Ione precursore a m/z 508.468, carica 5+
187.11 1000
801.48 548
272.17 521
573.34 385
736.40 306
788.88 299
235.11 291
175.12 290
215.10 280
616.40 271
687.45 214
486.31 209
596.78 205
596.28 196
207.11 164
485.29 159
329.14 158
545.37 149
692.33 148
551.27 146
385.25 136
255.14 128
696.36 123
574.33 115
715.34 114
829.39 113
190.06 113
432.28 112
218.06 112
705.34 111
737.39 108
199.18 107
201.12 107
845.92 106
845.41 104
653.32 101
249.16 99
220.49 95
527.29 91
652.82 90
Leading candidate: FSDLKLNGPQDHSHLLYSTIPR (confidence 90%)
Elemental formula: C114H176N32O34 | Monoisotopic mass: 2537.3027 Da | Share of listed intensity explained: 35% | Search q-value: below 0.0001 | Residues whose order the peaks leave open: F1-S2, D3-H14
Fragment ions: 175.12 y1, 207.11 a2, 235.11 b2, 255.14 y2-NH3, 272.17 y2, 385.25 y3, 486.31 y4, 573.34 y5, 736.40 y6, 788.88 b14++, 845.41 b15++

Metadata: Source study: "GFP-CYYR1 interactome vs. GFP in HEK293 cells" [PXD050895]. Organism(s): Homo sapiens. Cleaved with trypsin. Setup: Q Exactive HF-X, HCD.